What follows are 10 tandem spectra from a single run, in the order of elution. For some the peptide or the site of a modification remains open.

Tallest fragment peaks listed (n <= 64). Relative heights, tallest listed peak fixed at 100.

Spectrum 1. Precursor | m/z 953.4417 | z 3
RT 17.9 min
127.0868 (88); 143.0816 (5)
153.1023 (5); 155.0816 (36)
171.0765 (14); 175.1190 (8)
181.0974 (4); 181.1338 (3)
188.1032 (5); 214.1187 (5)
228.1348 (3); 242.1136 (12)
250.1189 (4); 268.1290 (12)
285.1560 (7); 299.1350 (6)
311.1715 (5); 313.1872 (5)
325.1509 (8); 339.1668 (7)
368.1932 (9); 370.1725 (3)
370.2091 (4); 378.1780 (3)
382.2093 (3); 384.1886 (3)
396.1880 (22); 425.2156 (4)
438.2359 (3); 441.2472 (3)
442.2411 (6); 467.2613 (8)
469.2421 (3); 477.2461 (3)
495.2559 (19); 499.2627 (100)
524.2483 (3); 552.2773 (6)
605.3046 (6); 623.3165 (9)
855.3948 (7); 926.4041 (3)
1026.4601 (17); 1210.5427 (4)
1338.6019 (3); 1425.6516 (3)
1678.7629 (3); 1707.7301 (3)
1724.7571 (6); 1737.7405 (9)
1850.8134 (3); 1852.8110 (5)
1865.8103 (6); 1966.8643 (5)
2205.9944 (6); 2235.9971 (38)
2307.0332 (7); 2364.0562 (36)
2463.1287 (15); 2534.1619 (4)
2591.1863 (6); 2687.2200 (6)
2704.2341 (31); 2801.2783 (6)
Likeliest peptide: GPP(ox)GAVGAP(ox)GVNGAP(ox)GEAGRDGNPGSDGPP(ox)GR
Match confidence: 65%
Ions assigned: a2 at 127.0868; internal P(ox)G-CO at 143.0816; b2 at 155.0816; internal P(ox)G at 171.0765; y1 at 175.1190; internal VN at 214.1187; internal GAV at 228.1348; internal P(ox)GA at 242.1136; b3-H2O at 250.1189; b3 at 268.1290; internal GAVG at 285.1560; y6-NH3++ at 299.1350; b4 at 325.1509; internal PP(ox)GA at 339.1668; a5 at 368.1932; b5-H2O at 378.1780; internal P(ox)GVN at 384.1886; b5 at 396.1880; y4-NH3 at 425.2156; internal PP(ox)GAV at 438.2359; y4 at 442.2411; a6 at 467.2613; internal P(ox)GAVGA at 469.2421; b6-H2O at 477.2461; b6 at 495.2559; y5 at 499.2627; b7 at 552.2773; b8-H2O at 605.3046; b8 at 623.3165; y9 at 855.3948; y11 at 1026.4601; y15 at 1425.6516; y18-NH3 at 1707.7301; y18 at 1724.7571; y20 at 1852.8110; y21 at 1966.8643; y24 at 2235.9971; y25 at 2307.0332; y26 at 2364.0562; y27 at 2463.1287; y28 at 2534.1619; y29 at 2591.1863; y30-NH3 at 2687.2200; y30 at 2704.2341; y31 at 2801.2783

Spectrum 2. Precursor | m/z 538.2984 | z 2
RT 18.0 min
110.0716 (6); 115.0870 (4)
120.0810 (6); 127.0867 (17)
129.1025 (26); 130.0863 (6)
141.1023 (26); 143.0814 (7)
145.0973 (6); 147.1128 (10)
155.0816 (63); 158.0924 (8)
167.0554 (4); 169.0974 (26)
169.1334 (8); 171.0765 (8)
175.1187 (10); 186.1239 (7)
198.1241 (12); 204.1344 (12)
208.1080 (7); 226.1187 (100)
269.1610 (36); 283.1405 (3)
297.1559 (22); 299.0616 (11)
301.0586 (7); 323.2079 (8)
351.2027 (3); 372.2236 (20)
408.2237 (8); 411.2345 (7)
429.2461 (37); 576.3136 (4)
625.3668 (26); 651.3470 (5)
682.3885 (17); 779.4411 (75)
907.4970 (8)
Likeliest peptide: APGAPGPVGPAGK
Match confidence: 99%
Modified residues: none; Monoisotopic mass: 1074.5822 Da
Ions assigned: internal PG-CO at 127.0867; y1-H2O at 129.1025; y1-NH3 at 130.0863; a2 at 141.1023; y1 at 147.1128; internal PG at 155.0816; b2 at 169.0974; y2-H2O at 186.1239; a3 at 198.1241; y2 at 204.1344; b3-H2O at 208.1080; b3 at 226.1187; a4 at 269.1610; internal GAPG at 283.1405; b4 at 297.1559; internal PGPV at 351.2027; y4 at 372.2236; internal PGPVG at 408.2237; y5 at 429.2461; y7 at 625.3668; y8 at 682.3885; y9 at 779.4411; y11 at 907.4970

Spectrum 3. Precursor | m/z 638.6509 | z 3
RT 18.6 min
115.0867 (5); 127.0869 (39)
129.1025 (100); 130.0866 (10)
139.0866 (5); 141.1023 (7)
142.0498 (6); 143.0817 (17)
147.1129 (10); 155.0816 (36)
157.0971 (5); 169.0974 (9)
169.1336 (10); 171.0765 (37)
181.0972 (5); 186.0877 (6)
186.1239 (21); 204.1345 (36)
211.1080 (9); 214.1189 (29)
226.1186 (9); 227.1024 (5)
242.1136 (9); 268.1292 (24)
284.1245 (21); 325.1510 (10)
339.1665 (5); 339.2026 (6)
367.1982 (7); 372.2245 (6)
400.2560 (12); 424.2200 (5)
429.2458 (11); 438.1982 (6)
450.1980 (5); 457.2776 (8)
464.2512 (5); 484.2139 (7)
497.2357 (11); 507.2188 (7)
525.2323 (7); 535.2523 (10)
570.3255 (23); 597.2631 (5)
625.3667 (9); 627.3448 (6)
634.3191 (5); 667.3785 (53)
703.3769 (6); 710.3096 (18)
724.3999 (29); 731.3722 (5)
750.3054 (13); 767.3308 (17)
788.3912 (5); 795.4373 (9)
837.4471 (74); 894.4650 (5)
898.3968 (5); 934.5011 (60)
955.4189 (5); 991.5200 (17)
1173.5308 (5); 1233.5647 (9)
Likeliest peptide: no confident match

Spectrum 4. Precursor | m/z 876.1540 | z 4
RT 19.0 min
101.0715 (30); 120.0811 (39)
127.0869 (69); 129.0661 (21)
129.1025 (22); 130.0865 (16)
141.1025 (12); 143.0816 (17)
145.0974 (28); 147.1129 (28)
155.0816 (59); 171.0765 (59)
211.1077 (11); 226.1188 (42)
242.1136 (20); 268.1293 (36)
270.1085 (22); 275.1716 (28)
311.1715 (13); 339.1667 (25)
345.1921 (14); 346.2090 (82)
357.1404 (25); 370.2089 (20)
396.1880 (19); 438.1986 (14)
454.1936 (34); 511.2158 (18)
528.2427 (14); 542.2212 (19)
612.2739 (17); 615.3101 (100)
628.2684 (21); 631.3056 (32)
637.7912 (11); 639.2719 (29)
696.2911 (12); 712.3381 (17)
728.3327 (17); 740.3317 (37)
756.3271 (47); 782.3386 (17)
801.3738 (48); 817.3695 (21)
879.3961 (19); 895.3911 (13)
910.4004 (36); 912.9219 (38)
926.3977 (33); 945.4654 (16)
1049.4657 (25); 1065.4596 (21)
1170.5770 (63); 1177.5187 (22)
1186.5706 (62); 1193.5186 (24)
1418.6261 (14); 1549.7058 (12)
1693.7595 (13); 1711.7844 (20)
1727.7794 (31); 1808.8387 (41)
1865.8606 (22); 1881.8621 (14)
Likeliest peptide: GAP(ox)GDRGEPGPP(ox)GPAGFAGPP(ox)GADGQP(ox)GAKGEP(ox)GDAGAK
Match confidence: 15%
Not ruled out: GAPGDRGEP(ox)GPP(ox)GPAGFAGPP(ox)GADGQP(ox)GAKGEP(ox)GDAGAK (10%)
Positional isomers that this scan does not fully resolve.
Ions assigned for the leading candidate: a2 at 101.0715; imm(F) at 120.0811; b2 at 129.0661; y1-H2O at 129.1025; y1-NH3 at 130.0865; y1 at 147.1129; internal GPA at 226.1188; b3 at 242.1136; internal GPP(ox) at 268.1293; y3 at 275.1716; internal P(ox)GPA at 339.1667; y4 at 346.2090; internal AP(ox)GD at 357.1404; internal P(ox)GAK at 370.2089; internal P(ox)GPAG at 396.1880; internal PP(ox)GAD at 454.1936; internal PP(ox)GADG at 511.2158; internal P(ox)GADGQ at 542.2212; internal P(ox)GDRGE at 628.2684; y7 at 631.3056; b14++ at 637.7912; a8 at 728.3327; b8 at 756.3271; y9 at 817.3695; b20-NH3++ at 879.3961; b10 at 910.4004; y20++ at 912.9219; y10 at 945.4654; b13 at 1177.5187; y13 at 1186.5706; b17 at 1549.7058; y19 at 1727.7794; y21 at 1881.8621

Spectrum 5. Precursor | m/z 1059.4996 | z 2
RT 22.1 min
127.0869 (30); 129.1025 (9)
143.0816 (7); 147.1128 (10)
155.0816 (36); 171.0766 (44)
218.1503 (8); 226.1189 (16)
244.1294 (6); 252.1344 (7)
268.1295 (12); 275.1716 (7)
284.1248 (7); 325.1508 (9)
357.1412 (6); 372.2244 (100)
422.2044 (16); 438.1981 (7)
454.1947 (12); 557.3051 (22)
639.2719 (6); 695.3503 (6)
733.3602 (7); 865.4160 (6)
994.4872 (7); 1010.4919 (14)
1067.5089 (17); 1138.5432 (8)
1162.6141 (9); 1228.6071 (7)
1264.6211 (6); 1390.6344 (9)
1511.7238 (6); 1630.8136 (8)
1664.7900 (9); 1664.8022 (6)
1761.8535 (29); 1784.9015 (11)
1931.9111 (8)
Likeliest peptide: GEP(ox)GPPGPAGFAGPP(ox)GADGQPGAK
Match confidence: 35%
Ions assigned: internal GP-CO at 127.0869; y1-H2O at 129.1025; internal P(ox)G-CO at 143.0816; y1 at 147.1128; internal GP at 155.0816; internal P(ox)G at 171.0766; y2 at 218.1503; internal QP at 226.1189; internal GPP at 252.1344; internal P(ox)GP at 268.1295; y3 at 275.1716; internal GPP(ox)G at 325.1508; b4 at 357.1412; y4 at 372.2244; internal P(ox)GPPG at 422.2044; b5 at 454.1947; y6 at 557.3051; y11 at 1010.4919; y12 at 1067.5089; y13 at 1138.5432; y19 at 1664.8022; y20 at 1761.8535; y22 at 1931.9111

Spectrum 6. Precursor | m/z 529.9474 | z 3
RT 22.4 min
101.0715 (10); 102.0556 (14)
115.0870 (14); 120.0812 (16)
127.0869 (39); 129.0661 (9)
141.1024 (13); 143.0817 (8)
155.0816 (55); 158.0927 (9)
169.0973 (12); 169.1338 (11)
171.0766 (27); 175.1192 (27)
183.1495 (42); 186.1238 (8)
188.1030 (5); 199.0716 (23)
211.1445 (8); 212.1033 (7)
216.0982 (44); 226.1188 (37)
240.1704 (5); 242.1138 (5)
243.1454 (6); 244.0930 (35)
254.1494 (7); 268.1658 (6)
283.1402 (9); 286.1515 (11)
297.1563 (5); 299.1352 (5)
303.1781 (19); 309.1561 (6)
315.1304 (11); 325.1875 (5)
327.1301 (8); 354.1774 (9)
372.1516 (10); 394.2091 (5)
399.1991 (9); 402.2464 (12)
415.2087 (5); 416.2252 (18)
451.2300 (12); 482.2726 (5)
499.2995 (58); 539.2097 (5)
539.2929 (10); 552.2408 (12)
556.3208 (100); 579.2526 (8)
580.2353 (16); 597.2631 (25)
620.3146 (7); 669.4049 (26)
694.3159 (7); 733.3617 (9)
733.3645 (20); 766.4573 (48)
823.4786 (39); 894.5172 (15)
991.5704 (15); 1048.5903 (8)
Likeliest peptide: (cam)-GEAGPAGPAGPIGPVGAR
Match confidence: 70%
Ions assigned: internal AG-CO at 101.0715; imm(E) at 102.0556; internal GP-CO at 127.0869; internal AG at 129.0661; internal PA-CO at 141.1024; internal GP at 155.0816; y1-NH3 at 158.0927; internal PA at 169.0973; y1 at 175.1192; internal PI-CO at 183.1495; internal PI at 211.1445; a2 at 216.0982; internal AGP at 226.1188; b2 at 244.0930; internal GPV at 254.1494; internal GPI at 268.1658; internal GPAG at 283.1402; y3-NH3 at 286.1515; internal AGPA at 297.1563; y3 at 303.1781; b3 at 315.1304; internal GPIG at 325.1875; b4 at 372.1516; internal PAGPA at 394.2091; y4 at 402.2464; internal PAGPAG at 451.2300; y5-NH3 at 482.2726; y5 at 499.2995; y6-NH3 at 539.2929; y6 at 556.3208; b7-H2O at 579.2526; b7 at 597.2631; y7 at 669.4049; b8 at 694.3159; y8 at 766.4573; y9 at 823.4786; y10 at 894.5172; y11 at 991.5704; y12 at 1048.5903

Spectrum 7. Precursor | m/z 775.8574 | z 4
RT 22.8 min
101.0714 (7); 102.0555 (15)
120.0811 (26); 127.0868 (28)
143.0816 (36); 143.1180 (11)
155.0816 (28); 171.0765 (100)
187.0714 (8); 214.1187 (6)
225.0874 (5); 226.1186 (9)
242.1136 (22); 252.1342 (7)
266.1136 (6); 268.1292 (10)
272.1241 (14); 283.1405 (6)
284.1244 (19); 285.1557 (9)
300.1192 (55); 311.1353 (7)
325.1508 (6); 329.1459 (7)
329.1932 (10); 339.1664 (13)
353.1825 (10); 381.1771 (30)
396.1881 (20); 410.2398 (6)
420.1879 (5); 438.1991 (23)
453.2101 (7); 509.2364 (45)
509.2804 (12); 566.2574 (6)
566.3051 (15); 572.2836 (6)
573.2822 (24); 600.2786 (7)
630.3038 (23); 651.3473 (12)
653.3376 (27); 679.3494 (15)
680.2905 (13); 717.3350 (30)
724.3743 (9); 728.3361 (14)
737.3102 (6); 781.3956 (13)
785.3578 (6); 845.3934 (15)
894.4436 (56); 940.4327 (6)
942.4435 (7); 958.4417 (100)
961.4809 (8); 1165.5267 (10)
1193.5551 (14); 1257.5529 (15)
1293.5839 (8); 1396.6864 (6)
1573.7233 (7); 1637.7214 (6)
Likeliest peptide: GLP(ox)GPP(ox)GAP(ox)GPQGFQGPPGEP(ox)GEP(ox)GASGPM(ox)GPR
Match confidence: 15%
Not ruled out: GLP(ox)GPP(ox)GAP(ox)GPQGFQGPPGEP(ox)GEP(ox)GASGP(ox)MGPR (10%); GLP(ox)GPP(ox)GAPGPQGFQGPP(ox)GEP(ox)GEP(ox)GASGPM(ox)GPR (5%)
Positional isomers that this scan does not fully resolve.
Ions assigned for the leading candidate: imm(Q) at 101.0714; imm(E) at 102.0555; imm(F) at 120.0811; a2 at 143.1180; internal P(ox)GA at 242.1136; internal GPP at 252.1342; internal PGE-H2O at 266.1136; internal P(ox)GP at 268.1292; internal GPQ at 283.1405; internal PGE at 284.1244; internal GEP(ox) at 300.1192; internal GPP(ox)G at 325.1508; internal P(ox)GAS at 329.1459; y3 at 329.1932; internal PP(ox)GA at 339.1664; internal P(ox)GPP(ox) at 381.1771; internal P(ox)GPQ at 396.1881; internal P(ox)GPP(ox)G at 438.1991; internal P(ox)GPQG at 453.2101; internal P(ox)GPP(ox)GA at 509.2364; y5-CH4SO at 509.2804; y6-CH4SO at 566.3051; y5 at 573.2822; internal P(ox)GPQGF at 600.2786; y6 at 630.3038; y7-CH4SO at 653.3376; y7 at 717.3350; y8-CH4SO at 724.3743; y9-CH4SO at 781.3956; y9 at 845.3934; y10-CH4SO at 894.4436; y10-H2O at 940.4327; y10 at 958.4417; y13-CH4SO at 1193.5551; y13 at 1257.5529; y17-CH4SO at 1573.7233; y17 at 1637.7214

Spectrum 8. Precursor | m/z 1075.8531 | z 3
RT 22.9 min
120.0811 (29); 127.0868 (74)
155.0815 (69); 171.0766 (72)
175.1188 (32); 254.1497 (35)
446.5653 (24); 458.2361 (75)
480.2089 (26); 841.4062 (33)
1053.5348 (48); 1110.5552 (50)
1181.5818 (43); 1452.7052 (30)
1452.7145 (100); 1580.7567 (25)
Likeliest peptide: GPSGPP(ox)GPDGNKGEP(ox)GVLGAP(ox)GTAGPSGPSGLPGER
Match confidence: 30%
Ions assigned: a2 at 127.0868; b2 at 155.0815; internal P(ox)G at 171.0766; y1 at 175.1188; y4 at 458.2361; internal PP(ox)GPD at 480.2089; y11 at 1053.5348; y12 at 1110.5552; y13 at 1181.5818; y16 at 1452.7052; y18 at 1580.7567

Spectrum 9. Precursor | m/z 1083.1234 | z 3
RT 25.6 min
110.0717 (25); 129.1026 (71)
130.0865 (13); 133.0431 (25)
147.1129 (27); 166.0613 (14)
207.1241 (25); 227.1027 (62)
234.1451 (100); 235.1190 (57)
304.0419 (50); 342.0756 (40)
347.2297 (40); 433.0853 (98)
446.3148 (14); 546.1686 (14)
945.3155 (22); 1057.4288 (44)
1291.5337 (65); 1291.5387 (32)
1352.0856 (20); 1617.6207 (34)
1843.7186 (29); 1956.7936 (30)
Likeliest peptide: C(pyrocam)C(cam)ELPALRDEETC(cam)PELPHSC(cam)SC(cam)SEISK
Match confidence: 40%
Ions assigned: imm(H) at 110.0717; y1-H2O at 129.1026; y1-NH3 at 130.0865; imm(C(cam)) at 133.0431; y1 at 147.1129; internal PH-CO at 207.1241; internal PE at 227.1027; y2 at 234.1451; internal PH at 235.1190; b2 at 304.0419; y3 at 347.2297; b3 at 433.0853; b4 at 546.1686; y9 at 1057.4288; y11 at 1291.5387; b13 at 1617.6207; b15 at 1843.7186

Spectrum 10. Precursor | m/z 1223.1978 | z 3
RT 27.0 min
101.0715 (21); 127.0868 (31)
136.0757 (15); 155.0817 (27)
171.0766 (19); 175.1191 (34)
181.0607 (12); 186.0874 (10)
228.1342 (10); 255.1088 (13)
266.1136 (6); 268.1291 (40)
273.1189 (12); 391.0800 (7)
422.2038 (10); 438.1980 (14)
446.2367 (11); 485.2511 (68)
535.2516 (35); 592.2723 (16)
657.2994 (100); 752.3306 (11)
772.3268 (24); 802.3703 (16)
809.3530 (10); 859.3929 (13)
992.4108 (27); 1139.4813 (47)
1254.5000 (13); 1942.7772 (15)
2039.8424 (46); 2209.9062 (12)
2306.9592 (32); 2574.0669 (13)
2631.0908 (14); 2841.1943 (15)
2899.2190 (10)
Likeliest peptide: GSQGSQGPAGP(ox)PGPP(ox)GPP(ox)GPP(ox)GPSGGGYDFGYDGDFYR
Match confidence: 10%
Not ruled out: GSQGSQGPAGPP(ox)GP(ox)PGPP(ox)GPP(ox)GPSGGGYDFGYDGDFYR (10%); GSQGSQGPAGPPGP(ox)P(ox)GPP(ox)GPP(ox)GPSGGGYDFGYDGDFYR (10%); GSQGSQGPAGP(ox)P(ox)GPPGPP(ox)GPP(ox)GPSGGGYDFGYDGDFYR (10%)
Positional isomers that this scan does not fully resolve.
Ions assigned for the leading candidate: imm(Q) at 101.0715; internal GP-CO at 127.0868; imm(Y) at 136.0757; internal GP at 155.0817; internal GP(ox) at 171.0766; y1 at 175.1191; internal QG at 186.0874; b3-H2O at 255.1088; internal GP(ox)P at 268.1291; b3 at 273.1189; internal PGPP(ox)G at 422.2038; internal P(ox)GPP(ox)G at 438.1980; y3 at 485.2511; internal P(ox)PGPP(ox)G at 535.2516; y5 at 657.2994; b9-H2O at 752.3306; y6 at 772.3268; b10-H2O at 809.3530; y8 at 992.4108; y9 at 1139.4813; y10 at 1254.5000; y18 at 1942.7772; y19 at 2039.8424; y21 at 2209.9062; y22 at 2306.9592; y25 at 2574.0669; y26 at 2631.0908; y28 at 2841.1943

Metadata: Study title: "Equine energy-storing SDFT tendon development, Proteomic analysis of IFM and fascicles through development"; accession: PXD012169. Sample: Equus caballus. Sample details: material: superficial digital flexor tendon fascicles; time: 0 days (not weight-bearing). Proteins were proteolysed with trypsin. The instrument in this experiment was Q Exactive.